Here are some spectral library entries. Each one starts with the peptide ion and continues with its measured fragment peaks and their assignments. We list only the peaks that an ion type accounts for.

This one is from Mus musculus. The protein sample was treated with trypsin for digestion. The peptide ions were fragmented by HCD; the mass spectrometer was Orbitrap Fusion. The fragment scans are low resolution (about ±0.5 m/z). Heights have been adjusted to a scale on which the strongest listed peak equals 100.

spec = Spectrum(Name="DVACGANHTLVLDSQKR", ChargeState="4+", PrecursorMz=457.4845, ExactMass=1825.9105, peaks={
    175.13: (17, "y1"),
    187.14: (100, "a2"),
    215.16: (19, "b2"),
    259.79: (10, "y4 2+"),
    303.21: (5, "y2"),
    317.31: (5, "y5 2+"),
    373.94: (8, "y6 2+"),
    431.34: (4, "y3"),
    518.37: (20, "y4"),
    519.35: (7, "y4 iso1"),
    538.35: (5, "y15 3+"),
    589.92: (6, "y10-H2O 2+"),
    633.37: (28, "y5"),
    634.37: (12, "y5 iso1"),
    655.54: (5, "b13 2+"),
    720.15: (15, "y13 2+"),
    746.42: (22, "y6"),
    747.41: (10, "y6 iso1"),
    768.38: (6, "b8"),
    771.59: (12, "y14 2+"),
    845.50: (10, "y7"),
    846.53: (5, "y7 iso1"),
    958.58: (6, "y8"),
    1059.63: (7, "y9"),
    1060.61: (4, "y9 iso1")
})
How sure: high

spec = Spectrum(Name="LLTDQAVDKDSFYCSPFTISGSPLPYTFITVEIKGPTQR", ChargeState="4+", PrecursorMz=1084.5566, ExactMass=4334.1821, peaks={
    136.07: (12, "immonium Y"),
    227.16: (9, "b2"),
    328.17: (30, "b3"),
    501.26: (10, "y4"),
    558.29: (20, "y5"),
    686.43: (10, "y6"),
    741.46: (10, "b7"),
    799.52: (9, "y7"),
    875.80: (66, "y15 2+"),
    892.38: (9, "b16 2+"),
    928.50: (12, "y8"),
    980.81: (69, "y17 2+"),
    1052.84: (69, "y19 2+"),
    1096.34: (100, "y20 2+"),
    1128.70: (18, "y10"),
    1129.70: (13, "y10 iso1"),
    1143.70: (11, "y21-H2O 2+"),
    1152.88: (31, "y21 2+"),
    1203.36: (22, "y22 2+"),
    1325.43: (18, "y24 2+")
})
How sure: high

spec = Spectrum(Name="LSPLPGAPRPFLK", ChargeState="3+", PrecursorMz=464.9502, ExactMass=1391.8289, peaks={
    129.17: (6, "y1-H2O"),
    147.15: (7, "y1"),
    173.11: (14, "a2"),
    183.17: (31, "b2-H2O"),
    201.18: (10, "b2"),
    243.18: (6, "y2-NH3"),
    443.44: (3, "y8 2+"),
    492.06: (100, "y9 2+"),
    548.50: (7, "y10 2+"),
    757.48: (9, "y6"),
    758.47: (4, "y6 iso1"),
    885.57: (9, "y8"),
    886.54: (5, "y8 iso1"),
    982.62: (25, "y9"),
    983.60: (15, "y9 iso1")
})
How sure: high